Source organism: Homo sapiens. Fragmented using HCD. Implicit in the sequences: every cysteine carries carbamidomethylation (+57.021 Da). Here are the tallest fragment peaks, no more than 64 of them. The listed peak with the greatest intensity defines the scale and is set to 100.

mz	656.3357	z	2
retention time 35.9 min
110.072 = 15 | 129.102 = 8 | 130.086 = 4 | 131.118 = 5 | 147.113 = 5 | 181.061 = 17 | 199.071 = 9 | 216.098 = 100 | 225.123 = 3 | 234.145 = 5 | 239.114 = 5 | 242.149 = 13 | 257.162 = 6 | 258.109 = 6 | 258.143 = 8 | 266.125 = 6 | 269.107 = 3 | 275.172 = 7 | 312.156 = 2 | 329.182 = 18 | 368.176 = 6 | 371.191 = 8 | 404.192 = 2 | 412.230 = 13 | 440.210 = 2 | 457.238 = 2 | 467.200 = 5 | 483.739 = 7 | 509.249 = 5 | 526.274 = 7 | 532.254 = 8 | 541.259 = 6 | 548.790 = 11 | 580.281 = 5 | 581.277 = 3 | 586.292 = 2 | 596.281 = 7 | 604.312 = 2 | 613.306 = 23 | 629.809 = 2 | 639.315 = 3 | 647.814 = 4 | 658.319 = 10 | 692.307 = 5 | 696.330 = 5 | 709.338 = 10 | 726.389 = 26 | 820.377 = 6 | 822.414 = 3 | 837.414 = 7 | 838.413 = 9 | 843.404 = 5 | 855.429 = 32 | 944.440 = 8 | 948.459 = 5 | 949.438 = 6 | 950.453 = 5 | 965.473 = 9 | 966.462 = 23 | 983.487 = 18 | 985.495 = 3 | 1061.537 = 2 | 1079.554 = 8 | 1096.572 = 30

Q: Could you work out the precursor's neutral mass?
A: 1310.657 Da = 2 × (m/z − 1.00728).

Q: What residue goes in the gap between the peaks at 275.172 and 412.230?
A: Delta = 137.058; match: histidine (H) (residue mass 137.059).

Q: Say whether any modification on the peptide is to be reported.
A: None.

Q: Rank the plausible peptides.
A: SQLQELSNHQK 99%

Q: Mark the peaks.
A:
| m/z | ion |
|---|---|
| 216.098 | b2+ |
| 855.429 | y7+ |
| 1096.572 | y9+ |
| 726.389 | y6+ |
| 613.306 | y5+ |
| 966.462 | y8-NH3+ |
| 983.487 | y8+ |
| 329.182 | b3+ |
| 110.072 | imm(H) |
| 412.230 | y3+ |
| 242.149 | QL internal |
| 548.790 | y9++ |
| 965.473 | y8-H2O+ |
| 199.071 | b2-NH3+ |
| 838.413 | y7-NH3+ |
| 129.102 | y1-H2O+ |
| 371.191 | LQE internal |
| 258.143 | y2-NH3+ |
| 1079.554 | y9-NH3+ |
| 526.274 | y4+ |
| 837.414 | y7-H2O+ |
| 596.281 | y5-NH3+ |
| 275.172 | y2+ |
| 483.739 | y8-NH3++ |
| 258.109 | QE internal |
| 266.125 | HQ internal |
| 257.162 | y2-H2O+ |
| 147.113 | y1+ |
| 509.249 | y4-NH3+ |
| 467.200 | SNHQ internal |
| 130.086 | y1-NH3+ |
| 440.210 | b4-NH3+ |
| 312.156 | b3-NH3+ |
| 604.312 | y10-NH3++ |
| 457.238 | b4+ |

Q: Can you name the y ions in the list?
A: y1, y2, y3, y4, y5, y6, y7, y8 and y9.

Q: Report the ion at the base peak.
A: The peak at m/z 216.098 is the ion b2+, which here means the first 2 residues (SQ), charge 1+.